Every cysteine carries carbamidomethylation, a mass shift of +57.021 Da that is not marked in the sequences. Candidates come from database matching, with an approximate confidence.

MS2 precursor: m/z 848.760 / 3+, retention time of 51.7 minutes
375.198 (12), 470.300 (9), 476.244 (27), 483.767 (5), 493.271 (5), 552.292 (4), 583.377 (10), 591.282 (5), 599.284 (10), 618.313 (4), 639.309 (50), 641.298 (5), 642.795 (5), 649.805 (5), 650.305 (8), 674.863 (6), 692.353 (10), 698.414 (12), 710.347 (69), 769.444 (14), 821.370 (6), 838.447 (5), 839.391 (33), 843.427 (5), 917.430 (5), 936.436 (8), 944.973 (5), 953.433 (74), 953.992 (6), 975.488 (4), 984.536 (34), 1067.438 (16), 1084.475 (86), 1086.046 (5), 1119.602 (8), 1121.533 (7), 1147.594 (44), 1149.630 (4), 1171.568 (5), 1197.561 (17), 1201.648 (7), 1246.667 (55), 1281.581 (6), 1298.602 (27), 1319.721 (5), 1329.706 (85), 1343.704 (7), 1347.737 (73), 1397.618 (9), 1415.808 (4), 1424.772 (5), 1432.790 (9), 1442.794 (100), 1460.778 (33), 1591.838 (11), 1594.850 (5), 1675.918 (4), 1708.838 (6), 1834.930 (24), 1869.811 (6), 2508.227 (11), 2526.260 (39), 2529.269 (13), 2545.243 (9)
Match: KIDLLDASQYVTIMNEAYTNGGK (firm, 99%)
Modified residues: none
Theoretical neutral mass: 2543.2578 Da
Intensity explained: 74%
Cleavages seen: 15 of 22
Species: Flavobacterium johnsoniae
Fragment assignments:
y4: 375.20
y5: 476.24
y6: 639.31
y7: 710.35
y8: 839.39
y9: 953.43
y10: 1084.48
y11: 1197.56
y11 2+: 599.28
y12: 1298.60
y12 2+: 649.81
b4: 470.30
b5: 583.38
b6: 698.41
b7: 769.44
b9: 984.54
b10: 1147.59
b11: 1246.67
b13: 1460.78
b14: 1591.84
b16: 1834.93
y8-H2O: 821.37
y10-NH3: 1067.44
y12-NH3: 1281.58
y12-NH3 2+: 641.30
b9-H2O 2+: 483.77
b12-H2O: 1329.71
b13-H2O: 1442.79
b17-NH3 2+: 944.97
a10: 1119.60

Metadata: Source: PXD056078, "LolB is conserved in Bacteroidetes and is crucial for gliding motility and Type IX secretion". Organism of origin: Flavobacterium johnsoniae. Digest: trypsin. Run on timsTOF Pro.